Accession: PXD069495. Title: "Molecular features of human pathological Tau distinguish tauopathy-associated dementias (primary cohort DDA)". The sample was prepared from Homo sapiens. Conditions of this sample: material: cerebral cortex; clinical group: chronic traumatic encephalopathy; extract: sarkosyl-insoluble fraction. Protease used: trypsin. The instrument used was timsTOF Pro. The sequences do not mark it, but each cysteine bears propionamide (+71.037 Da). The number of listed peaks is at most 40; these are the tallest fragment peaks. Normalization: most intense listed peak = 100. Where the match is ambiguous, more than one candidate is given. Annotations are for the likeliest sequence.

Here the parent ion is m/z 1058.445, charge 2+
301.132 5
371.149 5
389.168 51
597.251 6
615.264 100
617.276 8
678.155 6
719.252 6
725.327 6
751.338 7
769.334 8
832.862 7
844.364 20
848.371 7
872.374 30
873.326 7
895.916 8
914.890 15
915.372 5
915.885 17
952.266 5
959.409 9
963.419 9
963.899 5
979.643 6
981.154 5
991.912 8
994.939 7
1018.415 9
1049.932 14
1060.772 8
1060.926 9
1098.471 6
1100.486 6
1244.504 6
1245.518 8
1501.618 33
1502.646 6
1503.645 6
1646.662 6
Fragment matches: y6+ 615.264 | y4+ 389.168 | b13+ 1501.618 | b8+ 872.374 | y8+ 844.364 | y16++ 914.890 | precursor-NH3++ 1049.932 | y9+ 1018.415 | b17++ 963.419 | b18++ 991.912 | y11+ iso1 1245.518 | b10+ 1098.471 | y6-H2O+ 597.251 | y11+ 1244.504 | b7-H2O+ 725.327
Possible sequences:
1) SAEPSDREPECTQPEPTGD (probable, 90%)
Mods: only the fixed ones; Chemical formula: C84H130N24O38S; Monoisotopic mass: 2114.8699 Da; Protein: TBC1 domain family member 1 (TBC1D1, Q86TI0); Precursor neutral mass: 2114.875 Da